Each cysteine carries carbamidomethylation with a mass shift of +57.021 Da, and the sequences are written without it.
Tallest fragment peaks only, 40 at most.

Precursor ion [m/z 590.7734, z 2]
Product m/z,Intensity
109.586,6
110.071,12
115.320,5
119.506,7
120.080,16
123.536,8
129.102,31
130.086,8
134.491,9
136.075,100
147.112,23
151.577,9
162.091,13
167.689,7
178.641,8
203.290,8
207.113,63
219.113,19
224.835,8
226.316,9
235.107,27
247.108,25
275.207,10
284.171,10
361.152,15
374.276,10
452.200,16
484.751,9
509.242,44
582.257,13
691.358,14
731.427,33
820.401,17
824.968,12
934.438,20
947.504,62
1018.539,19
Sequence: (+26)-YGNEEQRMK
ID confidence: 0.55
Competing matches: other (0.45)
Observed mass: 1179.532 Da
Ions assigned: y(1) = 147.112; y(5) = 691.358; y(6) = 820.401; y(7) = 934.438; b(2) = 247.108; b(3) = 361.152; b(7) 2+ = 452.200; y(1)-H2O = 129.102; y(1)-NH3 = 130.086; a(1) = 162.091; a(2) = 219.113; prec-NH3 2+ = 582.257; imm(Y) = 136.075

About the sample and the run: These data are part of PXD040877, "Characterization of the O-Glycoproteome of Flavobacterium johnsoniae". Species: Flavobacterium johnsoniae UW101. Recorded for this sample: strain: UW101; extract: SDS-PAGE gel bands, trypsin digest. Digest: trypsin. Recorded on Orbitrap Fusion Lumos.